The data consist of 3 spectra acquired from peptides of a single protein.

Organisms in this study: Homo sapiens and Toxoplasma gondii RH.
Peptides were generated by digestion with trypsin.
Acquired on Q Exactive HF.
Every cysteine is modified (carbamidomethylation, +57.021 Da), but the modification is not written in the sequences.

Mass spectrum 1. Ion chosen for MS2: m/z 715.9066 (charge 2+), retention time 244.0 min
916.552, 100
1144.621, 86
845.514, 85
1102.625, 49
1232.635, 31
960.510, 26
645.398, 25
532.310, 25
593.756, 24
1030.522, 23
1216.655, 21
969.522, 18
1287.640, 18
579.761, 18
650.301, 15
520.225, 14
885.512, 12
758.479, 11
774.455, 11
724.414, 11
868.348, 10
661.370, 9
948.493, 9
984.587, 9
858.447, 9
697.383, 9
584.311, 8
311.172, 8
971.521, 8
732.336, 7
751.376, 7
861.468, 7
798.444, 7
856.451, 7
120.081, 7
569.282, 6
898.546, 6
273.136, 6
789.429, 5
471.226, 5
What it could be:
1. LTNWASILSQGLK | very strong
Identified fragments:
- 311.172: b3-H2O
- 532.310: y5
- 569.282: b5-NH3
- 645.398: y6
- 758.479: y7
- 845.514: y8
- 898.546: y9-H2O
- 916.552: y9
- 969.522: b9-NH3
- 1102.625: y10
- 1216.655: y11

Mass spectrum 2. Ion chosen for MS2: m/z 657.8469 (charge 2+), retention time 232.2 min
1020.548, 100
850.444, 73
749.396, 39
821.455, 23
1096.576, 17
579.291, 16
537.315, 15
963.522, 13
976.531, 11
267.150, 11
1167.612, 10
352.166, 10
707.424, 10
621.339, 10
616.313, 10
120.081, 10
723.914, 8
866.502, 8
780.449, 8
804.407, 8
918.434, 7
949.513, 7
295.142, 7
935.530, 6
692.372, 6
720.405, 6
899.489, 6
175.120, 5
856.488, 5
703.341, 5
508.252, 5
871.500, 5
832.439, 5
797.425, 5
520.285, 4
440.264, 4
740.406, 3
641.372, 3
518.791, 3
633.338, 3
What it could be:
1. FFGLTGIAFADR | very strong
Identified fragments:
- 120.081: immonium F
- 175.120: y1
- 267.150: a2
- 295.142: b2
- 352.166: b3
- 508.252: y4
- 579.291: y5
- 692.372: y6
- 749.396: y7
- 832.439: y8-H2O
- 850.444: y8
- 963.522: y9
- 1020.548: y10
- 1167.612: y11

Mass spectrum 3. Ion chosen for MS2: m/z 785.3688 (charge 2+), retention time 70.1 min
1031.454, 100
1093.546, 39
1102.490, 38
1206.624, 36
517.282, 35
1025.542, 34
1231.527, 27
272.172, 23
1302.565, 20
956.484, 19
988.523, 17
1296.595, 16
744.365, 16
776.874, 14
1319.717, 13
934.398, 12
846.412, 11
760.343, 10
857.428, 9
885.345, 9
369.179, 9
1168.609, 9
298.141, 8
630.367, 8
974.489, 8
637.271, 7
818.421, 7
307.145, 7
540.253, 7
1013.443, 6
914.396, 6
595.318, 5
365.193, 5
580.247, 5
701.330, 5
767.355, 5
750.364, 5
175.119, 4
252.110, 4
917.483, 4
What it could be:
1. VAPAEAPSSGYMFDK | very strong
Identified fragments:
- 298.141: PAE internal
- 369.179: APAE internal
- 540.253: y4
- 760.343: y6
- 934.398: y8
- 1013.443: y9-H2O
- 1031.454: y9
- 1102.490: y10
- 1231.527: y11
- 1302.565: y12

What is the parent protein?
Poly [ADP-ribose] polymerase (BN1205_018125, A0A125YPM3, Toxoplasma gondii).

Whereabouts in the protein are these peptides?
FFGLTGIAFADR (539-550), LTNWASILSQGLK (839-851), VAPAEAPSSGYMFDK (852-866).

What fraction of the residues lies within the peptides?
Of the 1012 residues in the protein, the peptides cover 40, or 4%.